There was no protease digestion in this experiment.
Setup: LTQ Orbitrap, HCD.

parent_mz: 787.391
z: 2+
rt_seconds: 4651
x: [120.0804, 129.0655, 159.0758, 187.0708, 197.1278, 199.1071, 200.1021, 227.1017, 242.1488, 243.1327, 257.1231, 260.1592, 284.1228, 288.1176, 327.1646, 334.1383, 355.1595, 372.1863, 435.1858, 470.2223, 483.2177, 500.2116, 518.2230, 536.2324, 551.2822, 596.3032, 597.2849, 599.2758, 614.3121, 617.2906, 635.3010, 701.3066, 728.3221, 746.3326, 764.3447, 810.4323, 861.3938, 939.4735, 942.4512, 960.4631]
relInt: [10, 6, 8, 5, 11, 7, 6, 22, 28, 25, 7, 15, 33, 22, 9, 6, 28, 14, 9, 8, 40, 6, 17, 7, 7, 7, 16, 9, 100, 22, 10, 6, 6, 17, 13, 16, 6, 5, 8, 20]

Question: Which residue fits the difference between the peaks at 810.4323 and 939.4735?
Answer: It works out to 129.0412, which fits glutamate (E) (residue mass 129.0426).

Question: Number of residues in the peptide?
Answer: Its length is 15 residues.

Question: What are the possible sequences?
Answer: TGEFTVEPVPEGAQL
Estimated confidence: secure, 99%

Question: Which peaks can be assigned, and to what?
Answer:
m/z 120.0804: immonium F
m/z 129.0655: int GA
m/z 159.0758: b2
m/z 187.0708: int GE
m/z 197.1278: int PV
m/z 199.1071: int EP-CO
m/z 200.1021: int AQ
m/z 227.1017: int EP
m/z 242.1488: y2-H2O
m/z 243.1327: y2-NH3
m/z 257.1231: int GAQ
m/z 260.1592: y2
m/z 284.1228: int PEG
m/z 288.1176: b3
m/z 334.1383: int GEF
m/z 355.1595: int PEGA
m/z 435.1858: b4
m/z 483.2177: int PEGAQ
m/z 518.2230: b5-H2O
m/z 536.2324: b5
m/z 551.2822: int PVPEGA
m/z 596.3032: y6-H2O
m/z 597.2849: y6-NH3
m/z 614.3121: y6
m/z 617.2906: b6-H2O
m/z 635.3010: b6
m/z 746.3326: b7-H2O
m/z 764.3447: b7
m/z 810.4323: y8
m/z 861.3938: b8
m/z 939.4735: y9
m/z 942.4512: b9-H2O
m/z 960.4631: b9

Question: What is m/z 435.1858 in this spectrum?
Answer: m/z 435.1858 is due to b4, that is, the first 4 residues (TGEF), charge 1+.

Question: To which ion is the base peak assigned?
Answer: m/z 614.3121 is labelled y6, which refers to the last 6 residues (PEGAQL), charge 1+.

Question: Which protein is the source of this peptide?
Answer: Basement membrane-specific heparan sulfate proteoglycan core protein (HSPG2, P98160), residues 1368 to 1382.

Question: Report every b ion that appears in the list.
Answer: b2, b3, b4, b5, b6, b7, b8 and b9.